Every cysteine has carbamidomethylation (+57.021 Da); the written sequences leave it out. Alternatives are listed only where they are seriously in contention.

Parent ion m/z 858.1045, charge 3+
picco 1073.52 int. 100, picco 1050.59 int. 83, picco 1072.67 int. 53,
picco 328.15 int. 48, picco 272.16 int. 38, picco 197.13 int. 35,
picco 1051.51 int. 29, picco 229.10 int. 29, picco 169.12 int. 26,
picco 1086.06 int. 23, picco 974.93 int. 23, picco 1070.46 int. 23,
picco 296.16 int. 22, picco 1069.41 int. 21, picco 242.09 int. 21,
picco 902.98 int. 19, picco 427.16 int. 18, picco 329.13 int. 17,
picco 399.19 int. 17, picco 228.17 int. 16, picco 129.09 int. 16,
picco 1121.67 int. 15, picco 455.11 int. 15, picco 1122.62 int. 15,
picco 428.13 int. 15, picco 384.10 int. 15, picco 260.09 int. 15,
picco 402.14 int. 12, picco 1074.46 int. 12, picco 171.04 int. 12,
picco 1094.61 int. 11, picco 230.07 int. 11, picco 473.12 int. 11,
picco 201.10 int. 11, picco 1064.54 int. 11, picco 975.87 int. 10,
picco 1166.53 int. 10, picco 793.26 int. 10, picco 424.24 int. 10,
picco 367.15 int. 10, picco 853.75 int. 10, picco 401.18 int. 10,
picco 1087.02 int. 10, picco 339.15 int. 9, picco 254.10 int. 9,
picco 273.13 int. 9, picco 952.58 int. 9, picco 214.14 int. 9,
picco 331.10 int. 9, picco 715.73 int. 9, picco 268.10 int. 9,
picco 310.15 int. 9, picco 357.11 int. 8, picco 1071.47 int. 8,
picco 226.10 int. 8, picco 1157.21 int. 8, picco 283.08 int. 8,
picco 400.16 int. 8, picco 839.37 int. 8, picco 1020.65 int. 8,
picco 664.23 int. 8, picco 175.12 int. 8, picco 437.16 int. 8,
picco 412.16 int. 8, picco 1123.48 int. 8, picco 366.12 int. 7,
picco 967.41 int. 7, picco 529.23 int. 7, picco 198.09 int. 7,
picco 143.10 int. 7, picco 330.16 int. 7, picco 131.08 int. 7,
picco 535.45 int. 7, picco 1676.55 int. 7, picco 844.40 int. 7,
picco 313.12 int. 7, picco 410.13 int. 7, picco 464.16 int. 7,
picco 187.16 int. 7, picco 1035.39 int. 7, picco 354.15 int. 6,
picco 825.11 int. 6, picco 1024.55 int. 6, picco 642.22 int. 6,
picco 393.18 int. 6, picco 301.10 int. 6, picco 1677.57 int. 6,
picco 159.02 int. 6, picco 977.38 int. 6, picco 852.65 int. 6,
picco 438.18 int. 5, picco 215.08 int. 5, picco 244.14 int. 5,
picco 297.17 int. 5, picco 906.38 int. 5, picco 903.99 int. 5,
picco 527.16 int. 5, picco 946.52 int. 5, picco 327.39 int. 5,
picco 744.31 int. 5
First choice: TSAAAAPVVKPQTAEDELETVASMR
Confidence: 99%
PTMs: none | Elemental formula: C108H182N30O40S | Precursor error: +2.6 ppm | Bond coverage: 13 of 24 | Source protein: ADP-ribosylation factor GTPase activating protein 3, isoform H (ArfGAP3, A8JNX0) | Taxon: Drosophila melanogaster
Assignments: y19^2 at 1050.59, y3^2 at 197.13, y20^2 at 1086.06, b3-H2O at 242.09, y16^2 at 902.98, b12 or y21^2 at 1121.67, b6-H2O at 455.11, b5-H2O at 384.10, b3 at 260.09, b5 at 402.14, b2-H2O at 171.04, b6 at 473.12, y7 at 793.26, y17^2 at 952.58, b4 at 331.10, y22^2 at 1157.21, y6 at 664.23, y1 at 175.12, b4-H2O at 313.12, y4 at 464.16, y9 at 1035.39, y3 at 393.18, y8 at 906.38

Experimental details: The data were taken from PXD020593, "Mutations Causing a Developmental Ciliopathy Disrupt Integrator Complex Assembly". The study covers Drosophila melanogaster and Homo sapiens. Conditions of this sample: strain: S2. The enzyme used for digestion was trypsin. The experiment used Orbitrap Fusion as its mass spectrometer. Fragment tolerance: 0.5 m/z.